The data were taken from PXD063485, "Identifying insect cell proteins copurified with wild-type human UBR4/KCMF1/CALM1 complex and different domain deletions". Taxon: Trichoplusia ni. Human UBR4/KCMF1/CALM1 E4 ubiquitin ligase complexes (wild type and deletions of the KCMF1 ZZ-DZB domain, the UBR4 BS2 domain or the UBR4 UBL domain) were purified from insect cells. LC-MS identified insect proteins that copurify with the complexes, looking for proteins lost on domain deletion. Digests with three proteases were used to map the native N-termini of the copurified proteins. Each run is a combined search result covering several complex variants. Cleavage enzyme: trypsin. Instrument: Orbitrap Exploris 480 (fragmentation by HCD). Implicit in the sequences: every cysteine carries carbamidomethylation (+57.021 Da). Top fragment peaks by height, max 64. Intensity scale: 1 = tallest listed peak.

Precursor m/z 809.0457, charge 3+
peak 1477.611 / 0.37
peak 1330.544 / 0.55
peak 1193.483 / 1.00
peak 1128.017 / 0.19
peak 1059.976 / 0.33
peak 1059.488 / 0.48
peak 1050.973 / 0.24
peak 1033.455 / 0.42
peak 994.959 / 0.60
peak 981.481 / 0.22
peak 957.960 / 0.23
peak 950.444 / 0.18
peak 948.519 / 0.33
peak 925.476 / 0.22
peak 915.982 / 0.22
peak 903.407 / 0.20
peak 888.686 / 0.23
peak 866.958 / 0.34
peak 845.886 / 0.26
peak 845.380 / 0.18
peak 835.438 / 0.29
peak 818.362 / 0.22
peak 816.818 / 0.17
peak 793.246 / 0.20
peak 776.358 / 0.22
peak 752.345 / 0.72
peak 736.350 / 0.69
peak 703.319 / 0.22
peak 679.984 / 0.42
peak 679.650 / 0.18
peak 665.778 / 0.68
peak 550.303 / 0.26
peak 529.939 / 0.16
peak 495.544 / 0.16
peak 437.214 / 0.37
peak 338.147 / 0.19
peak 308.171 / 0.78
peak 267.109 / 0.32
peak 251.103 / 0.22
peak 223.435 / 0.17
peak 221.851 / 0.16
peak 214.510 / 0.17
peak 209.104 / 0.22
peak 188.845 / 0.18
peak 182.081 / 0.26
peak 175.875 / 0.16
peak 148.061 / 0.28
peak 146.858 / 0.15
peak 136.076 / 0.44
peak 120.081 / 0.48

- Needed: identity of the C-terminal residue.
  Glutamate (E).

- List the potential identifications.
  VAHELADVLFHCSQARADADAE
Posterior probability: 99%

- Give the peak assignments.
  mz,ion
120.081,immonium F
148.061,y1
209.104,AH internal
267.109,HE internal
308.171,b3
338.147,AHE internal
437.214,b4
550.303,b5
665.778,y12^2
736.350,b7
752.345,y20^3
818.362,y8
835.438,b8
845.380,y15^2
845.886,y15^2 isotope
948.519,b9
994.959,y18^2
1033.455,y10
1050.973,y19-17^2
1059.488,y19^2
1128.017,y20^2
1193.483,y11
1330.544,y12
1477.611,y13